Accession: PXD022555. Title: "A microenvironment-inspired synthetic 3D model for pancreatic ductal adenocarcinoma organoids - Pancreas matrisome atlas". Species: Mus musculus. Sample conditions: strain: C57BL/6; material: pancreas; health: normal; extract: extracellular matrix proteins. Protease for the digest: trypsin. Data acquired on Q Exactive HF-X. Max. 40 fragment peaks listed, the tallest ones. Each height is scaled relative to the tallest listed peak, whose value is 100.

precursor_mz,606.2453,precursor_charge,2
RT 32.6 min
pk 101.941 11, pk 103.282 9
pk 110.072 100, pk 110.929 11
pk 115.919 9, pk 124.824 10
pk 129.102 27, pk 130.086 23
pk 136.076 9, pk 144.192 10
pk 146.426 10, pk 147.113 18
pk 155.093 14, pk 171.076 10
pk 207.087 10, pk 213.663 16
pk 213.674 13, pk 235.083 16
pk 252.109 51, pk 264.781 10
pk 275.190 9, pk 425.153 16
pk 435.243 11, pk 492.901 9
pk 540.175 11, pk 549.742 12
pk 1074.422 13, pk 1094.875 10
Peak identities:
147.11	y1
425.15	y3
540.18	y4
1074.42	y9
252.11	b2
129.10	y1-H2O
130.09	y1-NH3
235.08	b2-NH3
110.07	imm(H)
136.08	imm(Y)
ID: HNTYGVDC[Methylthio]EK, probability 0.99
Modifications: methylthio (MMTS) blocking on C8
Bonds covered: 5 of 9
Precursor neutral mass: 1210.476 Da
Residues whose order the peaks leave open: T3-V6, C8-E9